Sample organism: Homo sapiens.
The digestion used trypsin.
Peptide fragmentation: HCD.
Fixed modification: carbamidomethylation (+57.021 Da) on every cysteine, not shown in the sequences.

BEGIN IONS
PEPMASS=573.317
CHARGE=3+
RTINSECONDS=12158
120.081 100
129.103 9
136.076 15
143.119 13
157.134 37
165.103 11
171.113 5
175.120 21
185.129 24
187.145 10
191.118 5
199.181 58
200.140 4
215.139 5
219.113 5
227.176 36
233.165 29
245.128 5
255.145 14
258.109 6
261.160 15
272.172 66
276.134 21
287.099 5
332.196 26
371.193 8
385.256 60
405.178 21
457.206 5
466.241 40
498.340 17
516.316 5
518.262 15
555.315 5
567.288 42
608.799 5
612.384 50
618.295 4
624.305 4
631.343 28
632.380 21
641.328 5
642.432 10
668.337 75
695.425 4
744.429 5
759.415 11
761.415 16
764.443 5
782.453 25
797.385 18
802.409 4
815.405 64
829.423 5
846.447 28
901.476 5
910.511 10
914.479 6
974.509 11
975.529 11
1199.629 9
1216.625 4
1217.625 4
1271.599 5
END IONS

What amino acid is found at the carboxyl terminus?
The residue is arginine (R).

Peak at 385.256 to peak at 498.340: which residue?
The residue mass of leucine or isoleucine (L/I) is 113.084, which matches the gap of 113.084.

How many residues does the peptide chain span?
14 residues long.

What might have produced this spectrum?
- LLFQELQSM[Oxidation]NIIPR: 99%

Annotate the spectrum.
120.081 imm. F | 175.120 y(1) | 199.181 a(2) | 227.176 b(2) | 233.165 internal LF-CO | 255.145 y(2)-NH3 | 258.109 internal QE | 261.160 internal LF | 272.172 y(2) | 276.134 internal FQ | 371.193 internal QEL | 385.256 y(3) | 405.178 internal FQE | 498.340 y(4) | 518.262 internal LFQE | 612.384 y(5) | 631.343 b(5) | 695.425 y(6)-CH4SO | 744.429 b(6) | 759.415 y(6) | 782.453 y(7)-CH4SO | 829.423 y(7)-NH3 | 846.447 y(7) | 910.511 y(8)-CH4SO | 974.509 y(8) | 1216.625 y(10) | 1217.625 y(10) 13C